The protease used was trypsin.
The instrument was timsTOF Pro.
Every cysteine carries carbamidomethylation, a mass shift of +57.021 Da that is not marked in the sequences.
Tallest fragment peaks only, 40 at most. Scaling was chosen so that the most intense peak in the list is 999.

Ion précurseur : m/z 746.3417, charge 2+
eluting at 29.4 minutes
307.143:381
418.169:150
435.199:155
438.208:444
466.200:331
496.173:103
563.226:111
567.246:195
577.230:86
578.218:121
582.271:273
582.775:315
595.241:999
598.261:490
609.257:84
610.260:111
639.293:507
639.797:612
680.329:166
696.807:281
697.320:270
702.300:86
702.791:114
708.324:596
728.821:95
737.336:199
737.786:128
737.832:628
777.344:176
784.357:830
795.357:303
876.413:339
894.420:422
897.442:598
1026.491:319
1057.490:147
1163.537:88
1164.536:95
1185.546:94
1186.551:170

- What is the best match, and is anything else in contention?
  - VDNHEISVYQCK - near certain

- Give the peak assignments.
  y2 (307.143), y3-17 (418.169), y3 (435.199), a4 (438.208), b4 (466.200), internal-DNHE (496.173), a5 (567.246), b5-18 (577.230), b5-17 (578.218), y9^2 (582.271), y9^2 iso1 (582.775), b5 (595.241), y4 (598.261), y10^2 (639.293), y10^2 iso1 (639.797), a6 (680.329), y11^2 (696.807), y5 (697.320), b6 (708.324), p-18^2 (737.336), p-17^2 (737.832), b7-18 (777.344), y6 (784.357), b7 (795.357), b8-18 (876.413), b8 (894.420), y7 (897.442), y8 (1026.491), b9 (1057.490), y9 (1163.537), y9 iso1 (1164.536), b10 (1185.546)